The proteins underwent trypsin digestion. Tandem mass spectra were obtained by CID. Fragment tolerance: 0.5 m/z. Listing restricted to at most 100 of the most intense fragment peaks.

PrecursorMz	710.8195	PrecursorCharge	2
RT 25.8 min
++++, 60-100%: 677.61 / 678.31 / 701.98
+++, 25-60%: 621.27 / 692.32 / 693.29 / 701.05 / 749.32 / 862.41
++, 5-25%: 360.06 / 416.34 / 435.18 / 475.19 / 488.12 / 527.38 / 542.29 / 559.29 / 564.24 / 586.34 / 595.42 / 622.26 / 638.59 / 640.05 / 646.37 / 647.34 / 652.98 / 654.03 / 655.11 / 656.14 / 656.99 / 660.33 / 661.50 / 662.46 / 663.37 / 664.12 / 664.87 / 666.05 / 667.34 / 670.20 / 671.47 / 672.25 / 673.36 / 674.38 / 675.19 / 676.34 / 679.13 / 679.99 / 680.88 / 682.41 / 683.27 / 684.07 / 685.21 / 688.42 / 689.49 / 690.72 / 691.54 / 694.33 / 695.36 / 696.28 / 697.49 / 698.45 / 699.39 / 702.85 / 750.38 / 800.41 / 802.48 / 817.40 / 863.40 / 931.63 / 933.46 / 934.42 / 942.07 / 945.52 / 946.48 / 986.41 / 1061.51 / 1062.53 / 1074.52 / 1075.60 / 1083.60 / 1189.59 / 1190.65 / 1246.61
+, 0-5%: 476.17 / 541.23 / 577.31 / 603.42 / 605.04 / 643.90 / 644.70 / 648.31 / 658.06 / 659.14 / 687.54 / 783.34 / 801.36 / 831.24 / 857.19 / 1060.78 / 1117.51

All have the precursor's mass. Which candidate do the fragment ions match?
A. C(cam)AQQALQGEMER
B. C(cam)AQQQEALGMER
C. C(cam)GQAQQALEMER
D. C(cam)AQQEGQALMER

Choice A, C(cam)AQQALQGEMER. Per candidate, the matched b and y ions number 18 for A, 12 for B, 9 for C and 12 for D.

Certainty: 99%
Peaks accounted for: 701.98 parent-H2O++, 621.27 y5, 749.32 y6, 862.41 y7, 933.46 y8, 672.25 b6, 1061.51 y9, 800.41 b7, 435.18 y3, 559.29 b5, 750.38 y6 13C, 622.26 y5 13C, 595.42 y10++, 1189.59 y10, 863.40 y7 13C, 986.41 b9, 673.36 b6 13C, 542.29 b5-NH3, 564.24 y4, 934.42 y8 13C, 1246.61 b11, 360.06 b3, 488.12 b4, 1062.53 y9 13C, 1190.65 y10 13C, 801.36 b7 13C, 1117.51 b10, 783.34 b7-NH3, 541.23 b5-H2O